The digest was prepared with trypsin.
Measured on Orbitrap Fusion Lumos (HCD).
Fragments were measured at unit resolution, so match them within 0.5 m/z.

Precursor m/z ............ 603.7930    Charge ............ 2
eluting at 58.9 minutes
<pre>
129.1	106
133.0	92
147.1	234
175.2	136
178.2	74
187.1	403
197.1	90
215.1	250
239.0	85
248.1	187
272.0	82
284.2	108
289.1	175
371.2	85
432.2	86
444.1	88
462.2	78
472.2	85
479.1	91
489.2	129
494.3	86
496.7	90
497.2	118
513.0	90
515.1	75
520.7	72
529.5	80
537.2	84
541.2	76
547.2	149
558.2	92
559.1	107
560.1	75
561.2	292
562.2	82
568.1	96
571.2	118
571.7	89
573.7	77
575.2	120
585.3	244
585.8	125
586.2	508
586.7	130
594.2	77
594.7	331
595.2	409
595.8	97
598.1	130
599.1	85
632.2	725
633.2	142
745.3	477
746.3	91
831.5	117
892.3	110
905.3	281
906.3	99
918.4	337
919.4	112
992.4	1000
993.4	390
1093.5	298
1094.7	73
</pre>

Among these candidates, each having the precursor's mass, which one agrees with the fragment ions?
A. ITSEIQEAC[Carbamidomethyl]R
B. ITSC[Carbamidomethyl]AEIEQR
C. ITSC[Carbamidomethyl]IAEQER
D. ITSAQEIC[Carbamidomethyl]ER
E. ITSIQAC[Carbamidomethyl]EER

(C)

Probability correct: 99%
Identified fragments: y(8) = 992.4, y(5) = 632.2, y(6) = 745.3, prec-H2O²⁺ = 595.2, a(2) = 187.1, y(8) isotope = 993.4, y(9) = 1093.5, y(4) = 561.2, y(7) = 905.3, b(2) = 215.1, y(9)²⁺ or a(5) = 547.2, y(5) isotope = 633.2, y(1) = 175.2, b(5) = 575.2, b(3)-H2O = 284.2, y(7) isotope = 906.3, y(6) isotope = 746.3, y(8)²⁺ = 496.7, b(2)-H2O = 197.1, b(4)-H2O = 444.1, y(3) = 432.2, y(4) isotope = 562.2, b(4) = 462.2